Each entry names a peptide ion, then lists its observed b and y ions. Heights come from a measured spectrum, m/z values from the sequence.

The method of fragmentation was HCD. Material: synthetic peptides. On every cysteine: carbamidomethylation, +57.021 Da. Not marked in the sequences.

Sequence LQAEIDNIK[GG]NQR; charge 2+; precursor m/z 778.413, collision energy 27
175.119 8 y1+
242.150 70 b2+
303.178 8 y2+
313.187 26 b3+
417.220 28 y3+
442.230 29 b4+
501.260 1 y7++
555.314 7 b5+
557.802 7 y8++
622.323 5 y9++
657.842 37 y10++
659.358 39 y4+
670.341 6 b6+
721.871 13 y11++
772.442 13 y5+
784.384 4 b7+
886.485 35 y6+
897.468 8 b8+
1001.512 86 y7+
1114.596 53 y8+
1139.605 6 b9+
1243.639 41 y9+
1253.648 3 b10+
1314.676 100 y10+
1381.707 2 b11+

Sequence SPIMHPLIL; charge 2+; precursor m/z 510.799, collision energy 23
132.102 36 y1+
185.092 18 b2+
245.186 37 y2+
298.176 8 b3+
332.168 1 b6++
388.710 64 b7++
418.757 3 y7++
429.217 4 b4+
445.252 100 b8++
455.323 20 y4+
467.283 37 y8++
566.276 23 b5+
663.328 3 b6+
723.422 18 y6+
776.412 82 b7+
836.506 31 y7+
889.496 60 b8+
933.559 3 y8+

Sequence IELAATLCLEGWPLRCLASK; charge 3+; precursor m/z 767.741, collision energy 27
147.113 2 y1+
234.145 5 y2+
243.134 99 b2+
305.182 3 y3+
356.218 27 b3+
427.255 10 b4+
472.771 2 y8++
498.292 4 b5+
578.297 1 y5+
594.321 4 y10++
599.340 3 b6+
658.843 3 y11++
715.385 5 y12++
734.398 2 y6+
795.400 25 y13++
851.942 25 y14++
902.466 51 y15++
937.984 68 y16++
944.535 10 y8+
973.503 71 y17++
1030.045 100 y18++
1094.566 20 y19++
1130.614 1 y9+
1187.635 4 y10+
1316.678 1 y11+

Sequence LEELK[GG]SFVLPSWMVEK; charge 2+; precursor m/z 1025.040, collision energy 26
243.134 7 b2+
276.155 9 y2+
372.177 17 b3+
375.224 7 y3+
485.261 16 b4+
506.264 12 y4+
727.398 42 b5+
782.913 10 y12++
814.430 15 b6+
839.455 6 y13++
876.428 100 y7+
903.977 7 y14++
961.499 12 b7+
968.498 19 y15++
989.512 56 y8+
1060.567 35 b8+
1088.581 28 y9+
1173.651 54 b9+
1235.649 28 y10+
1322.681 64 y11+

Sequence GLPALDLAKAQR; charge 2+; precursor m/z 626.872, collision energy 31
171.113 2 b2+
175.119 5 y1+
268.166 3 b3+
303.178 1 y2+
339.203 4 b4+
374.215 4 y3+
401.233 1 y7++
452.287 2 b5+
457.775 8 y8++
493.293 4 y9++
502.310 5 y4+
541.819 100 y10++
573.347 9 y5+
686.431 8 y6+
801.458 14 y7+
914.542 9 y8+
985.579 6 y9+
1082.632 8 y10+

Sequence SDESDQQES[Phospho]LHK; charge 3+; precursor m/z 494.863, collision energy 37
147.113 45 y1+
203.066 100 b2+
284.172 50 y2+
332.109 22 b3+
564.254 10 y4+

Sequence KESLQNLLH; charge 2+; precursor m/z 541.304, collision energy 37
156.077 100 y1+
258.145 5 b2+
269.161 18 y2+
345.177 2 b3+
382.245 4 y3+
458.261 3 b4+
496.288 5 y4+
586.320 4 b5+
624.346 3 y5+
700.362 7 b6+
737.430 2 y6+
813.446 5 b7+
824.462 7 y7+
926.531 2 b8+
953.505 3 y8+

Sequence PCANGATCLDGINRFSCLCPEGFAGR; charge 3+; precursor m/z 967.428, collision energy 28
175.119 10 y1+
258.091 96 b2+
303.178 5 y3+
329.128 41 b3+
443.171 22 b4+
500.192 5 b5+
507.267 23 y5+
571.229 6 b6+
672.277 4 b7+
733.363 27 y7+
778.858 6 y13++
835.880 10 y14++
893.393 15 y8+
920.933 100 y16++
978.446 15 y17++
1034.988 10 y18++
1060.419 9 b10+
1115.004 15 y19++
1165.527 37 y20++
1166.508 63 y10+
1201.046 15 y21++
1229.557 31 y22++
1286.578 22 y23++
1322.097 45 y24++
1400.609 4 y12+
1402.112 9 y25++

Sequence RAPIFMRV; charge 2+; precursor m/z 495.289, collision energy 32
118.086 20 y1+
228.146 28 b2+
274.187 8 y2+
381.720 19 y6++
405.228 4 y3+
417.239 5 y7++
436.750 49 b7++
438.282 53 b4+
552.296 20 y4+
585.351 88 b5+
665.380 12 y5+
716.391 49 b6+
762.433 100 y6+
833.470 57 y7+

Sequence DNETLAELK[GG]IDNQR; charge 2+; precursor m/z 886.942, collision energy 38
175.119 40 y1+
230.077 46 b2+
303.178 6 y2+
359.120 22 b3+
417.220 62 y3+
460.167 13 b4+
532.247 35 y4+
645.331 43 y5+
887.469 100 y6+
1000.553 42 y7+
1129.596 43 y8+
1200.633 65 y9+
1313.717 23 y10+
1414.765 11 y11+

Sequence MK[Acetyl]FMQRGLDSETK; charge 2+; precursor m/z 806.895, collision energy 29
147.113 24 y1+
248.160 89 y2+
302.153 49 b2+
377.203 2 y3+
449.222 23 b3+
464.235 78 y4+
575.281 9 b9++
579.262 13 y5+
580.262 3 b4+
618.797 10 b10++
656.322 19 y11++
683.318 9 b11++
733.842 7 b12++
741.375 24 y12++
749.368 9 y7+
864.422 9 b6+
905.469 7 y8+
921.443 3 b7+
1033.527 10 y9+
1034.527 19 b8+
1149.554 100 b9+
1164.568 16 y10+
1236.586 7 b10+
1311.636 38 y11+
1365.629 72 b11+
1466.677 17 b12+